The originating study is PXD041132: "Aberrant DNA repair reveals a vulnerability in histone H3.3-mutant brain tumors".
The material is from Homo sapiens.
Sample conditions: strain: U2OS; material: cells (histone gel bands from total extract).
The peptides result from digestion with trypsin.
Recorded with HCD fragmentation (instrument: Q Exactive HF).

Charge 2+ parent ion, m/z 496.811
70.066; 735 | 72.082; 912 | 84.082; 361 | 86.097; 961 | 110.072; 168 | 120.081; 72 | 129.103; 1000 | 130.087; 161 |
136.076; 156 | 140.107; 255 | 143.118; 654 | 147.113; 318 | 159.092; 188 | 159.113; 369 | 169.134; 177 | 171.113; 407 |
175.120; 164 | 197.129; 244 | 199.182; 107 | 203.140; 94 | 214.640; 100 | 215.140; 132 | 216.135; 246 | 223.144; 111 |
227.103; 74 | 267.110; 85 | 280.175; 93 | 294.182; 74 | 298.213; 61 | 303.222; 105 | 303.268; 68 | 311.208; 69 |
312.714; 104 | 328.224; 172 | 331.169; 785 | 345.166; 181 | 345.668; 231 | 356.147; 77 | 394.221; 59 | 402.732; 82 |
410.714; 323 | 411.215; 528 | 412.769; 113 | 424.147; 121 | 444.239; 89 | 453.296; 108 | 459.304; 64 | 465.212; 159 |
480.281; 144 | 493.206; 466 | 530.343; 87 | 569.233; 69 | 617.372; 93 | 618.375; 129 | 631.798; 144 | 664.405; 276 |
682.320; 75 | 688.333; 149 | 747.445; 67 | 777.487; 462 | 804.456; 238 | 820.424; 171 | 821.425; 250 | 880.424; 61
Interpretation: SKIK[Propionyl]SFVK 0.90
Bond coverage: 6 of 7
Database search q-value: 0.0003
Precursor neutral mass: 991.607 Da
Identified fragments: 72.082 (imm(V)) | 84.082 (imm(K-NH3)) | 86.097 (imm(L/I)) | 120.081 (imm(F)) | 129.103 (y1-H2O) | 130.087 (y1-NH3) | 147.113 (y1) | 216.135 (b2) | 311.208 (b3-H2O) | 453.296 (y7++) | 480.281 (y4) | 664.405 (y5) | 747.445 (b6) | 777.487 (y6)